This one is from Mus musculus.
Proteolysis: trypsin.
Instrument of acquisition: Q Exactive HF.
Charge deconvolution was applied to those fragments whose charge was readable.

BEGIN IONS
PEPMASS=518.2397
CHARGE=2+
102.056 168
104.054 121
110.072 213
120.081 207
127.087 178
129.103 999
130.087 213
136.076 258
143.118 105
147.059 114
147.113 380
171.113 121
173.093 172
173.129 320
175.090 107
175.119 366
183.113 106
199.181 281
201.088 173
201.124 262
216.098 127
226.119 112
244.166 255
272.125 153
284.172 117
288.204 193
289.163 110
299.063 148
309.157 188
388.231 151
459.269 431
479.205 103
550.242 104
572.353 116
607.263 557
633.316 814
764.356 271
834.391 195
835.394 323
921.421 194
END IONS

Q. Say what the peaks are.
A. [(102.056, "a1"), (104.054, "M immonium"), (173.093, "a2"), (175.119, "y1"), (201.088, "b2"), (272.125, "b3"), (289.163, "y2"), (388.231, "y3"), (459.269, "y4"), (633.316, "y5"), (764.356, "y6"), (835.394, "y7")]

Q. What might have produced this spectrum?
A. EAAMC(+71.04)AVNR
Estimated probability: 0.90

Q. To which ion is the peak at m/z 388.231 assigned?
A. The m/z 388.231 peak is y3, meaning the last 3 residues (VNR), charge 1+.

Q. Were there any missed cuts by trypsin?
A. None were missed.